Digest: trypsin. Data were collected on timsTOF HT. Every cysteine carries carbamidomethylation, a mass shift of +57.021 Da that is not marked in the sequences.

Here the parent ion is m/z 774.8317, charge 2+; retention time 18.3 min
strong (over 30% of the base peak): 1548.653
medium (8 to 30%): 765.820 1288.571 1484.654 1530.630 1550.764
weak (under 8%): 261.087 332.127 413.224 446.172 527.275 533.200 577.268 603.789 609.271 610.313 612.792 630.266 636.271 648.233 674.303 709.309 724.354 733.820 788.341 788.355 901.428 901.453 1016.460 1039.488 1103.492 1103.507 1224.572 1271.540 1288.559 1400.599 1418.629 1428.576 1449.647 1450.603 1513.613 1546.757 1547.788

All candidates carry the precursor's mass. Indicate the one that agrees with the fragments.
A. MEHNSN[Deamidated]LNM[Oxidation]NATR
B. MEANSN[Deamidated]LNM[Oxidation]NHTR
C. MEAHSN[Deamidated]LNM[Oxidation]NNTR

Chosen: B (MEANSN[Deamidated]LNM[Oxidation]NHTR).

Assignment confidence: confident, 99%
Identified fragments: 261.087: b2, 332.127: b3, 413.224: y3, 446.172: b4, 527.275: y4, 533.200: b5, 577.268: y10-CH4SO^2+, 609.271: y10^2+, 636.271: y11-NH3^2+, 648.233: b6, 674.303: y5, 709.309: y12^2+, 765.820: precursor-H2O^2+, 788.341: y6, 901.428: y7, 1016.460: y8, 1039.488: y9-CH4SO, 1103.492: y9, 1224.572: y11-CH4SO, 1271.540: y11-NH3, 1288.571: y11, 1400.599: y12-NH3, 1548.653: precursor